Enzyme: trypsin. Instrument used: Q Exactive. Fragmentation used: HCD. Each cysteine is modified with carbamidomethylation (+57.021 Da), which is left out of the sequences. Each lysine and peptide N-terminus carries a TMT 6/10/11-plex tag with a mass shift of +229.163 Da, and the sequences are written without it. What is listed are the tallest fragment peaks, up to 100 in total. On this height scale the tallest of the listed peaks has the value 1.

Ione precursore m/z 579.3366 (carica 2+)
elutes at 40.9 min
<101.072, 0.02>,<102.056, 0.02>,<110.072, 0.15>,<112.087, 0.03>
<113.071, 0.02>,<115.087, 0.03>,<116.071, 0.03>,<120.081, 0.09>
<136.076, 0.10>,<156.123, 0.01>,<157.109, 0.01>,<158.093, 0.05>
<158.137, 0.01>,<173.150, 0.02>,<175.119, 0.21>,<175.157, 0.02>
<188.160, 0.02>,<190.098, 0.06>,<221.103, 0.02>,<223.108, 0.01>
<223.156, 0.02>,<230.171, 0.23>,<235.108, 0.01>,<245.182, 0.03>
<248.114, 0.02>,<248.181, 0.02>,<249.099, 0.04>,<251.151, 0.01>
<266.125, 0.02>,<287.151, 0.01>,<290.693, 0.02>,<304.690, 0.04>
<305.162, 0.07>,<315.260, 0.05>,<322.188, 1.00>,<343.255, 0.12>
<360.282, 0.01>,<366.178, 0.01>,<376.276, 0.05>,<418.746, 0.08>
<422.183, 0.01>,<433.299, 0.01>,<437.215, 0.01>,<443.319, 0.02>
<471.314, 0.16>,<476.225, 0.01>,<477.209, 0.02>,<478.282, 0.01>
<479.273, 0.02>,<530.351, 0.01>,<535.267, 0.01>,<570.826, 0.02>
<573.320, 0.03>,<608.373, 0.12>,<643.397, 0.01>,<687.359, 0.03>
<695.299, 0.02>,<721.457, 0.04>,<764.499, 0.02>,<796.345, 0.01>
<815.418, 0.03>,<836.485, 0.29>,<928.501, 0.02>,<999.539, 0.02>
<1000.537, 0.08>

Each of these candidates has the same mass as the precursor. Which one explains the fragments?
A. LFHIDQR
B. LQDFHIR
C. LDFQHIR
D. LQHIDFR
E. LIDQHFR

Answer: D, LQHIDFR.

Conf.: firm, 98%
Identified fragments:
Q immonium 101.072
H immonium 110.072
R-NH3 immonium 112.087
F immonium 120.081
y1-H2O 157.109
y1-NH3 158.093
y1 175.119
HI-CO internal 223.156
cleaved tag 230.171
HI internal 251.151
QH internal 266.125
y2-NH3 305.162
a1 315.260
y2 322.188
b1 343.255
HID internal 366.178
b5^2 418.746
y3 437.215
a2 443.319
b2 471.314
prec-NH3^2 570.826
b3 608.373
y5 687.359
b4 721.457
y6 815.418
b5 836.485